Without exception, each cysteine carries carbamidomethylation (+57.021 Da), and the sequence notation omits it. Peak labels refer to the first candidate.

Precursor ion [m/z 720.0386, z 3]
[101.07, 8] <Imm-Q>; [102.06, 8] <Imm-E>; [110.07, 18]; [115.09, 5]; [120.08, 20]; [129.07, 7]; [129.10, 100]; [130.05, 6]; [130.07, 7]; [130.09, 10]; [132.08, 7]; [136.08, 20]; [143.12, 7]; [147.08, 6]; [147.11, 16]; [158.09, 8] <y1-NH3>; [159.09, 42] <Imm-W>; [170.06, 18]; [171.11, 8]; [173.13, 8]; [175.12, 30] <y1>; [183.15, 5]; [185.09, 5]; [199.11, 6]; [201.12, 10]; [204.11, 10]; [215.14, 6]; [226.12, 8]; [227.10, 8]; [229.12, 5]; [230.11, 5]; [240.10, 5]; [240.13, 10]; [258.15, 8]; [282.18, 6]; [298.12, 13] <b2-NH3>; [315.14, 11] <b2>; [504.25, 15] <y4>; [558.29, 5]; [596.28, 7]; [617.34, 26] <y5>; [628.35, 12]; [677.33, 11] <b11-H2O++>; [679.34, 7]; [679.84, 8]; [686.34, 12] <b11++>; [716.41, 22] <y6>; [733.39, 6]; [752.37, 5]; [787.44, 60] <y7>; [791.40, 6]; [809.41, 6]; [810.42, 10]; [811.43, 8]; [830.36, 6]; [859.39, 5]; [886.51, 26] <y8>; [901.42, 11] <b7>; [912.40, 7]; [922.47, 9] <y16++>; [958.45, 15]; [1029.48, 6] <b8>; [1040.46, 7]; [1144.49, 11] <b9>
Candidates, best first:
- WQVSREDQDKVAVLSQNR - 99%
Modifications: none
Share of listed intensity explained: 41%
Neutral mass: 2157.094 Da

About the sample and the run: The specimen is from Homo sapiens. The sample: material: peripheral blood mononuclear cells; treatment: inflammatory stimulation; extract: cytoplasmic protein fraction; method: Q Exactive, shotgun LC-MS/MS. Cleaved with trypsin. Fragment ions were generated by HCD.